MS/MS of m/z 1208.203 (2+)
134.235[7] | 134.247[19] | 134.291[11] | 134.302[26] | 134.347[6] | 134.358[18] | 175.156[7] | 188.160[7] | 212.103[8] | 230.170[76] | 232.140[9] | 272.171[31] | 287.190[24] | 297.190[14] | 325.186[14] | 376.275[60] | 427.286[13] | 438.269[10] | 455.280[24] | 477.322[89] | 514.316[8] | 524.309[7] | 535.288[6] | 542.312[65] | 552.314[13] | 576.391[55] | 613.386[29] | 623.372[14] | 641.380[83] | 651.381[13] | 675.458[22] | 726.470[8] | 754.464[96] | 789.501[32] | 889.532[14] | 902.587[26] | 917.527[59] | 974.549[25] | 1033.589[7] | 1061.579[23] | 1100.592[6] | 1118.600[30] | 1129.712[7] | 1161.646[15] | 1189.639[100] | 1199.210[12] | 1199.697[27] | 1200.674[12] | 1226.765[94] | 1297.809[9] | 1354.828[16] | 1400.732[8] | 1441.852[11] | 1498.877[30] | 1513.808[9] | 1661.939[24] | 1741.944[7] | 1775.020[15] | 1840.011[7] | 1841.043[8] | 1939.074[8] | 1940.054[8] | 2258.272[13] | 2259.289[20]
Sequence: (tmt)-GPASVLYGSGAPGGILNVVTK(tmt)
Posterior probability: 99%
Not ruled out: none found
Mods: a TMT 6/10/11-plex tag on the N-terminus and a TMT 6/10/11-plex tag on K21
Chemical formula: C104[13C]8H185N25[15N]2O31
Calculated monoisotopic mass: 2414.3939 Da
Cleavages seen: 18 of 20
Precursor neutral mass: 2414.391 Da
Fragment ions: b11 = 1189.639, b6 = 754.464, y10 = 1226.765, y2 = 477.322, b5 = 641.380, cleaved tag = 230.170, b4 = 542.312, y1 = 376.275, b7 = 917.527, y3 = 576.391, y5 = 789.501, y14 = 1498.877, b10 = 1118.600, a5 = 613.386, parent-NH3 2+ = 1199.697, y6 = 902.587, b8 = 974.549, b3 = 455.280, b1 = 287.190, y15 = 1661.939, b9 = 1061.579, y4 = 675.458, y12 = 1354.828, y16 = 1775.020, a11 = 1161.646, a7 = 889.532, b5-H2O = 623.372, internal PGGI = 325.186, internal PGGILN = 552.314, a3 = 427.286, y13 = 1441.852, internal PGGIL = 438.269, y11 = 1297.809, b15 = 1513.808, a6 = 726.470, a4 = 514.316, b19 = 1939.074, internal PGG = 212.103, b14 = 1400.732, y9 = 1129.712, b18 = 1840.011, a9 = 1033.589, b10-H2O = 1100.592

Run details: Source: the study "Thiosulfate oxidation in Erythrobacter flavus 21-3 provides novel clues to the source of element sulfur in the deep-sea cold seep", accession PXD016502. The sample comes from Qipengyuania flava. The enzyme used for digestion was trypsin. MS2 spectra: HCD, acquired on Q Exactive Plus.